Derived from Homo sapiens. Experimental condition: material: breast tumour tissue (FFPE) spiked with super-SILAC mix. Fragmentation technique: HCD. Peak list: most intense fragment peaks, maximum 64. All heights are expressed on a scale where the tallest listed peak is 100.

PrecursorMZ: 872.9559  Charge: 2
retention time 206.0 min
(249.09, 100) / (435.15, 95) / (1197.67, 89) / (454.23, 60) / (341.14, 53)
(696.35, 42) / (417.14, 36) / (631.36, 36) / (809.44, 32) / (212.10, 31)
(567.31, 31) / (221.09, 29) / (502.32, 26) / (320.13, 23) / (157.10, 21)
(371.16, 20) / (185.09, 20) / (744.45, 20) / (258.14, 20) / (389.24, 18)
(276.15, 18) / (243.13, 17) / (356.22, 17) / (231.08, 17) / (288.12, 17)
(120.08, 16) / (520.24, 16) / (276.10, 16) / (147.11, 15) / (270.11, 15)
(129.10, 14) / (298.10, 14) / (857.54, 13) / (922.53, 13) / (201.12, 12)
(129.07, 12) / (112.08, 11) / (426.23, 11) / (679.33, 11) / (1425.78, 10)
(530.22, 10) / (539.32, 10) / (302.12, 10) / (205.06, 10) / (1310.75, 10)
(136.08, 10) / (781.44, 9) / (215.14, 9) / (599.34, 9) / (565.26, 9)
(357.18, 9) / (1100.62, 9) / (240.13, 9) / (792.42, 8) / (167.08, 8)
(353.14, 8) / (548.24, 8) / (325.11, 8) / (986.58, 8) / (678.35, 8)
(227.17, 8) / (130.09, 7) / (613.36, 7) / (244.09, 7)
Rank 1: M[Oxidation]TADLPNELIELLEK
Chance of being right: 0.99
Modifications: oxidation on M1 | Formula: C76H129N17O27S | Theoretical neutral mass: 1743.8965 Da | Mass error: +0.5 ppm | Bonds covered: 13 of 14 | Order not shown by the fragments: M1-T2
Peak assignments: 147.11 y1, 276.15 y2, 389.24 y3, 502.32 y4, 631.36 y5, 744.45 y6, 857.54 y7, 986.58 y8, 1100.62 y9, 1197.67 y10, 1310.75 y11, 1425.78 y12, 249.09 b2, 320.13 b3, 435.15 b4, 548.24 b5, 129.10 y1-H2O, 130.09 y1-NH3, 258.14 y2-H2O, 185.09 b2-CH4SO, 231.08 b2-H2O, 302.12 b3-H2O, 371.16 b4-CH4SO, 417.14 b4-H2O, 530.22 b5-H2O, 221.09 a2, 520.24 a5, 212.10 int. PN, 215.14 int. EL-CO, 227.17 int. LI, 243.13 int. EL, 244.09 int. NE, 270.11 int. TAD-H2O, 288.12 int. TAD, 341.14 int. PNE, 356.22 int. ELI, 357.18 int. NEL, 454.23 int. LPNE, 567.31 int. PNELI, 696.35 int. PNELIE